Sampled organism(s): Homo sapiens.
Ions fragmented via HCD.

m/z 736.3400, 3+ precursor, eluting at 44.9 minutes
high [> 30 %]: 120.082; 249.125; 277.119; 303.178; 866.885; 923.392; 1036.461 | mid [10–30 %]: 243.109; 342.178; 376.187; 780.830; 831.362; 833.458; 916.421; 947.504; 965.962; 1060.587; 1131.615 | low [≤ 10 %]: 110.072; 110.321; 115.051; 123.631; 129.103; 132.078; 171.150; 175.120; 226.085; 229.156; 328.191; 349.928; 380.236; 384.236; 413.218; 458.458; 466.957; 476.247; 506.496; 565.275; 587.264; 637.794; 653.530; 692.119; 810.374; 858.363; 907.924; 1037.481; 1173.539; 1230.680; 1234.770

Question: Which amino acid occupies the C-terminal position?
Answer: R, that is, arginine.

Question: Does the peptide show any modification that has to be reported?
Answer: No modifications to list.

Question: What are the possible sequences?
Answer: FEVVATNGDTHLGGEDFDQR (prob. 0.99)

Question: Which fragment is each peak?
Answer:
| m/z | ion |
|---|---|
| 110.072 | immonium H |
| 115.051 | GG internal |
| 120.082 | immonium F |
| 175.120 | y1 |
| 249.125 | a2 |
| 277.119 | b2 |
| 303.178 | y2 |
| 328.191 | EVV internal |
| 376.187 | b3 |
| 565.275 | y4 |
| 587.264 | y10++ |
| 637.794 | y11++ |
| 780.830 | y14++ |
| 831.362 | y15++ |
| 858.363 | y16-NH3++ |
| 866.885 | y16++ |
| 916.421 | y17++ |
| 923.392 | y8 |
| 965.962 | y18++ |
| 1036.461 | y9 |
| 1173.539 | y10 |